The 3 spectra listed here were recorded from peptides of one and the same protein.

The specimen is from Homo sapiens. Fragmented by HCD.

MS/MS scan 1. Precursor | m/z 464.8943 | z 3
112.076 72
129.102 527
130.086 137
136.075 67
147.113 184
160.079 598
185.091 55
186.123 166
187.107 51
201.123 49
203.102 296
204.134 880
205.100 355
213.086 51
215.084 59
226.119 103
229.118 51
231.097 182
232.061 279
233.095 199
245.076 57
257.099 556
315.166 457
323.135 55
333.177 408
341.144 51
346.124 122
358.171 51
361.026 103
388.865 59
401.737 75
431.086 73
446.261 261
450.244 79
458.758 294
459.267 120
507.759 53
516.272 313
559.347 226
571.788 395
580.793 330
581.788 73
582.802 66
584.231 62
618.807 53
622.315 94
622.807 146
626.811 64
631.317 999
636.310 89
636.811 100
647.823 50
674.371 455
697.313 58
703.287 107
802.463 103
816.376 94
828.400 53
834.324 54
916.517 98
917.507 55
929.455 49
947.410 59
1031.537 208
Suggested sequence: MTEDNKDLIQ(deam)GK - 99%
Interpreted peaks:
147.113 y_1
204.134 y_2
333.177 y_3
446.261 y_4
559.347 y_5
674.371 y_6
802.463 y_7
401.737 y_7^2+
916.517 y_8
458.758 y_8^2+
1031.537 y_9
516.272 y_9^2+
580.793 y_10^2+
631.317 y_11^2+
233.095 b_2
834.324 b_7
947.410 b_8
129.102 y_1-H2O
130.086 y_1-NH3
186.123 y_2-H2O
187.107 y_2-NH3
315.166 y_3-H2O
450.244 y_8-NH3^2+
507.759 y_9-NH3^2+
571.788 y_10-H2O^2+
622.315 y_11-H2O^2+
622.807 y_11-NH3^2+
215.084 b_2-H2O
205.100 a_2
201.123 DL-CO internal
203.102 TE-CO internal
213.086 TE-H2O internal
229.118 DL internal
231.097 TE internal
245.076 ED internal
346.124 TED internal
358.171 DNK internal

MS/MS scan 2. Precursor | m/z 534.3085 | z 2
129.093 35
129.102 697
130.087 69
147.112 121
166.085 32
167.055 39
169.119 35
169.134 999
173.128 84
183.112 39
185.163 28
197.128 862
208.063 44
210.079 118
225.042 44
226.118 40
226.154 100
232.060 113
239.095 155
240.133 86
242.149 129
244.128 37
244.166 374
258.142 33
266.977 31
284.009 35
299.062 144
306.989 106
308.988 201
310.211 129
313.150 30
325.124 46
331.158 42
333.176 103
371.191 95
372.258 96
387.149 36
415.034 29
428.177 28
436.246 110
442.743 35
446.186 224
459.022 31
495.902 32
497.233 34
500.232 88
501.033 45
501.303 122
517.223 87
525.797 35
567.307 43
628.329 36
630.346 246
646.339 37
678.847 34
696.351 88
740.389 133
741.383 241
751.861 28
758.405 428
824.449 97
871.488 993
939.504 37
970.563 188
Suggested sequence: PVIQEEKPK - 99%
Interpreted peaks:
147.112 y_1
244.166 y_2
372.258 y_3
501.303 y_4
630.346 y_5
758.405 y_6
871.488 y_7
436.246 y_7^2+
970.563 y_8
197.128 b_2
310.211 b_3
567.307 b_5
696.351 b_6
824.449 b_7
129.102 y_1-H2O
130.087 y_1-NH3
226.154 y_2-H2O
242.149 y_4-H2O^2+
740.389 y_6-H2O
741.383 y_6-NH3
371.191 y_6-NH3^2+
169.134 a_2
525.797 precursor-NH3^2+
387.149 QEE internal
500.232 IQEE internal

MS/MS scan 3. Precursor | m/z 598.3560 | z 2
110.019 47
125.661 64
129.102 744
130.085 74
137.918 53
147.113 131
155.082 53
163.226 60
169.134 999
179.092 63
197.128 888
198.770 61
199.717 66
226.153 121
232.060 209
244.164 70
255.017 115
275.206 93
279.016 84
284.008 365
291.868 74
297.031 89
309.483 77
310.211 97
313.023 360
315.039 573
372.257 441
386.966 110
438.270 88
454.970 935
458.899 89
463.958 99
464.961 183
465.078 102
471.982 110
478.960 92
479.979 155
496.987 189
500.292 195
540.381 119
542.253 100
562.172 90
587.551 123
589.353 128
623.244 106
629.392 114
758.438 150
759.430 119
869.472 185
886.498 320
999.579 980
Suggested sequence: PVIQEEKPKK - 99%
Interpreted peaks:
147.113 y_1
275.206 y_2
372.257 y_3
629.392 y_5
758.438 y_6
886.498 y_7
999.579 y_8
500.292 y_8^2+
197.128 b_2
310.211 b_3
438.270 b_4
129.102 y_1-H2O
130.085 y_1-NH3
869.472 y_7-NH3
169.134 a_2
589.353 precursor-H2O^2+
226.153 KP internal

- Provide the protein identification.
  Protein disulfide-isomerase A3 (PDIA3, P30101).

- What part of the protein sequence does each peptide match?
  MTEDNKDLIQGK (247-258), PVIQEEKPK (488-496), PVIQEEKPKK (488-497).

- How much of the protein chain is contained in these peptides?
  Coverage by residue: 22 of 505 (4%).